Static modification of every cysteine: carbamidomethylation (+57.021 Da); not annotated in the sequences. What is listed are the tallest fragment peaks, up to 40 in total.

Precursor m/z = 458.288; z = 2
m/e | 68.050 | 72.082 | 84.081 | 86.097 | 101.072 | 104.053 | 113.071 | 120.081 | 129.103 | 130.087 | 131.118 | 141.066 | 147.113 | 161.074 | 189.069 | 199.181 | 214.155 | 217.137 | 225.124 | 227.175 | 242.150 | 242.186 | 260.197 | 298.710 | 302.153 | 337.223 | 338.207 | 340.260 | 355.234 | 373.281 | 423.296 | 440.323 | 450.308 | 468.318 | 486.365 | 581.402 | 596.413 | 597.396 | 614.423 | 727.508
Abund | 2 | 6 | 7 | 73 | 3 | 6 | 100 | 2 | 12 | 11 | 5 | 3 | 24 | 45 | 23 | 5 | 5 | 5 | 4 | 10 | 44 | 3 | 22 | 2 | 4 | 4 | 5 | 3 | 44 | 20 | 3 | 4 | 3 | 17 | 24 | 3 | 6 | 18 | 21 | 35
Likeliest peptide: GMLQILLK (prob. 0.99)
PTMs: none; Calculated mass: 914.5623 Da; Intensity explained: 75%; Cleavages seen: 6 of 7; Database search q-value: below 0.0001
Explained peaks: {"y1": 147.11, "y2": 260.20, "y3": 373.28, "y4": 486.37, "y5": 614.42, "y6": 727.51, "b2": 189.07, "b3": 302.15, "y1-H2O": 129.10, "y1-NH3": 130.09, "y2-H2O": 242.19, "y5-NH3": 597.40, "a2": 161.07, "IL-CO internal": 199.18, "LQ-CO internal": 214.16, "IL internal": 227.18, "LQ internal": 242.15, "ILL internal": 340.26, "LQI internal": 355.23, "LQIL internal": 468.32, "imm K-NH3": 84.08, "imm L/I": 86.10, "imm Q": 101.07, "imm M": 104.05}

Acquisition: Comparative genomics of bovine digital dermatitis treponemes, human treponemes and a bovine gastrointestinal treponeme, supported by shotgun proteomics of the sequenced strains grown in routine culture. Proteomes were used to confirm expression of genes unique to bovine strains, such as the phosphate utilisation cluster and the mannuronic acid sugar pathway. Experimental condition: organism: Treponema phagedenis; material: cell pellet. Protease: trypsin. Acquisition instrument: Q Exactive.